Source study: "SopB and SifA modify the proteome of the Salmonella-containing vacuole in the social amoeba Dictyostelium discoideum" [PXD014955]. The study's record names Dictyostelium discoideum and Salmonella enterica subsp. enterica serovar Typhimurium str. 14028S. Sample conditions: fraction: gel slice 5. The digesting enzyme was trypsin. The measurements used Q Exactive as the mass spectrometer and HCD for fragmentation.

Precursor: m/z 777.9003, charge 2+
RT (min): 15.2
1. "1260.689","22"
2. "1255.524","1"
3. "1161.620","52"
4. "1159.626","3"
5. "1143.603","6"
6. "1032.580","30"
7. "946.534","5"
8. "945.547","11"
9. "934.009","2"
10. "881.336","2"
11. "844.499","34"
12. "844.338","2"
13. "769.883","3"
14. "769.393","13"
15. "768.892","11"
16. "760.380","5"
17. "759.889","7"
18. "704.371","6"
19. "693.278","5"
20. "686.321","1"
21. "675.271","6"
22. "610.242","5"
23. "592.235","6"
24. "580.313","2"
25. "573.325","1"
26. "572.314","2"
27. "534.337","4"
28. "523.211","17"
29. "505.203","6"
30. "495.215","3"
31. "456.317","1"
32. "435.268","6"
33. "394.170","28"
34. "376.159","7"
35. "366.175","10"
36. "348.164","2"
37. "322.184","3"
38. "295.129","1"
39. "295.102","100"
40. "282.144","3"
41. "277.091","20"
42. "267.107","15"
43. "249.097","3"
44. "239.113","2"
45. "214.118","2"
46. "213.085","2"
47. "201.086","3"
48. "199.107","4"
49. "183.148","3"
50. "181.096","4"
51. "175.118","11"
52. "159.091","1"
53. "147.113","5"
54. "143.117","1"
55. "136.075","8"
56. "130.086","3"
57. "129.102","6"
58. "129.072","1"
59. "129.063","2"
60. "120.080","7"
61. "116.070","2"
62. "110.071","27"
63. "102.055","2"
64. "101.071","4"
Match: (fo)-EHVESTPNVVLFR, 0.85; alternatively none of these, 0.15
Calculated mass: 1553.7838 Da | Precursor mass error: +1.4 ppm | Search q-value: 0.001 | Source protein: Protein disulfide-isomerase 2 (pdi2, Q54EN4) | Species: Dictyostelium discoideum
Peak assignments: 175.118 [y1]; 322.184 [y2]; 435.268 [y3]; 534.337 [y4]; 844.499 [y7]; 945.547 [y8]; 1032.580 [y9]; 1161.620 [y10]; 1260.689 [y11]; 295.102 [b2]; 394.170 [b3]; 523.211 [b4]; 610.242 [b5]; 1143.603 [y10-H2O]; 572.314 [y10-H2O++]; 277.091 [b2-H2O]; 376.159 [b3-H2O]; 505.203 [b4-H2O]; 592.235 [b5-H2O]; 693.278 [b6-H2O]; 267.107 [a2]; 366.175 [a3]; 495.215 [a4]; 768.892 [p-H2O++]; 181.096 [int. TP-H2O]; 199.107 [int. TP]; 214.118 [int. NV]; 102.055 [immonium E]; 110.071 [immonium H]; 120.080 [immonium F]; 769.393 [p-H2O++ iso1]